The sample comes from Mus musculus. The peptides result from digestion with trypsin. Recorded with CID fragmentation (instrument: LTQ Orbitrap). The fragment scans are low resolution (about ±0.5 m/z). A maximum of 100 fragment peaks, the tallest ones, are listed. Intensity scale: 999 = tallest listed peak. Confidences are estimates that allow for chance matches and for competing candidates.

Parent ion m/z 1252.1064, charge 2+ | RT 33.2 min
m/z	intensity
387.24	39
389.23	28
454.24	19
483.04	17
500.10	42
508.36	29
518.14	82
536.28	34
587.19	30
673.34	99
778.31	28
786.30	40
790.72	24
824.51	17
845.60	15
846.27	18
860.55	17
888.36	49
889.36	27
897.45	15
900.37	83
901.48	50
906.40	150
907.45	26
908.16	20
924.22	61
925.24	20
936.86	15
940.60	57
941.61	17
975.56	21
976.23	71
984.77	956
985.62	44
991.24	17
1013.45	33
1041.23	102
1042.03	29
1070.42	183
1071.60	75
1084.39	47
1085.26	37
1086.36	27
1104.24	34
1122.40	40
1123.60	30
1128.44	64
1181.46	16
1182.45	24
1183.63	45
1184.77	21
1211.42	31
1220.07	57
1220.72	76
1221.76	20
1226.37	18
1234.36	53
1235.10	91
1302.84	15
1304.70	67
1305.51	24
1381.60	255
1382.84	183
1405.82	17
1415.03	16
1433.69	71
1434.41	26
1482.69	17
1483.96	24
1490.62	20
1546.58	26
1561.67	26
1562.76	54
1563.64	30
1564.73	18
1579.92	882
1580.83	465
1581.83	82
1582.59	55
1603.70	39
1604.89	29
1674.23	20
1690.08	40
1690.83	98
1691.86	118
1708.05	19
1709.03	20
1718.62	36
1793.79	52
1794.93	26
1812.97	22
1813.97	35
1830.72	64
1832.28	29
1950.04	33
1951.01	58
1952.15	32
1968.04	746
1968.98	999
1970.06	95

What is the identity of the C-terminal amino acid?
That is arginine (R).

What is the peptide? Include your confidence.
1. TM[Oxidation]SSIPYQPTPTLGLNLGNDPDR - almost certain, 99%

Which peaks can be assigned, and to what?
387.24 y(3), 508.36 a(5), 518.14 b(5)-H2O, 536.28 b(5), 673.34 y(6), 778.31 b(7)-H2O, 786.30 y(7), 900.37 y(8), 901.48 y(8) isotope, 906.40 b(8)-H2O, 924.22 b(8), 925.24 b(8) isotope, 984.77 y(18)++, 1013.45 y(9), 1041.23 y(19)++, 1070.42 y(10), 1071.60 y(10) isotope, 1122.40 b(10), 1123.60 b(10) isotope, 1183.63 y(11), 1184.77 y(11) isotope, 1381.60 y(13), 1433.69 b(13), 1490.62 b(14), 1561.67 y(15)-H2O, 1562.76 y(15)-NH3, 1563.64 y(15)-NH3 isotope, 1579.92 y(15), 1580.83 y(15) isotope, 1603.70 b(15), 1604.89 b(15) isotope, 1690.83 y(16)-NH3, 1691.86 y(16)-NH3 isotope, 1812.97 b(17)-H2O, 1813.97 b(17)-NH3, 1830.72 b(17), 1950.04 y(18)-H2O, 1951.01 y(18)-NH3, 1952.15 y(18)-NH3 isotope, 1968.04 y(18), 1968.98 y(18) isotope

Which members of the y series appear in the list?
y3, y6, y7, y8, y9, y10, y11, y13, y15, y18 and y19.